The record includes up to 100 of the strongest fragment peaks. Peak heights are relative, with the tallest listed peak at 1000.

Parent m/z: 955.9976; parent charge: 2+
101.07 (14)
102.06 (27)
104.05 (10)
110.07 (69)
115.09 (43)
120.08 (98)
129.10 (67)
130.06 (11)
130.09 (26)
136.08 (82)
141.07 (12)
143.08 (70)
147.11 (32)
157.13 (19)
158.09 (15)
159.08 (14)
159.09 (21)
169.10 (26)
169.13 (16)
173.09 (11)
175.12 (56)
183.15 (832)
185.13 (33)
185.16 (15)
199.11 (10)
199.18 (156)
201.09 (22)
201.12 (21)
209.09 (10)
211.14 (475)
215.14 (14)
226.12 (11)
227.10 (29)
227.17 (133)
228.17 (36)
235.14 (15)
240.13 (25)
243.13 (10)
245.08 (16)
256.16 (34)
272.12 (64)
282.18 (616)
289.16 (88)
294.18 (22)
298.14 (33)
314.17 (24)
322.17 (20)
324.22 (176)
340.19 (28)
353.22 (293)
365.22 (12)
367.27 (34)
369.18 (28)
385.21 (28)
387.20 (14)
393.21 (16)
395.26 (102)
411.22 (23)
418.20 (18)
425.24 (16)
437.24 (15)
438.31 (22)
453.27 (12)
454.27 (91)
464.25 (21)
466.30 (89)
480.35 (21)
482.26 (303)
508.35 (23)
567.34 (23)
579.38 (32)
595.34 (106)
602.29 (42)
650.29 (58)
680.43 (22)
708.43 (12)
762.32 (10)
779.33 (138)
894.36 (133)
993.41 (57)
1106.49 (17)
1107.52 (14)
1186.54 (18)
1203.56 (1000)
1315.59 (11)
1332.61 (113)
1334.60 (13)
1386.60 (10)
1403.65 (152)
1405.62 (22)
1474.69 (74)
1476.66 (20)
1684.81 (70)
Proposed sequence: LLPIAAEPLVDETMENR (almost certain, 99%)
Mods: none | Chemical formula: C83H139N21O28S | Calculated monoisotopic mass: 1909.9819 Da | Precursor error: -0.7 ppm | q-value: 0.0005 | Observed mass: 1909.981 Da | Order not fixed by the main ion series: T13-M14
Ions assigned: immonium E 102.06; immonium M 104.05; y1-NH3 158.09; y1 175.12; a2 199.18; b2 227.17; internal IAA 256.16; internal AAE 272.12; internal PIA 282.18; y2 289.16; internal AEP 298.14; internal EPL-H2O 322.17; b3 324.22; internal EPL 340.19; internal PIAA 353.22; internal AAEP 369.18; internal IAAE 385.21; internal LPIA 395.26; internal AEPL 411.22; y3 418.20; internal PLVD 425.24; a5 480.35; internal PIAAE 482.26; b5 508.35; b6 579.38; y10^2 602.29; y5 650.29; a7 680.43; b7 708.43; y6-NH3 762.32; y6 779.33; y7 894.36; y8 993.41; y9 1106.49; y10-NH3 1186.54; y10 1203.56; y11-NH3 1315.59; y11 1332.61; y12-NH3 1386.60; y12 1403.65; y13 1474.69; y15 1684.81

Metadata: enzyme=trypsin. Note that the instrument was Q Exactive. Fragments with a clear isotope pattern were recalculated as singly charged ions.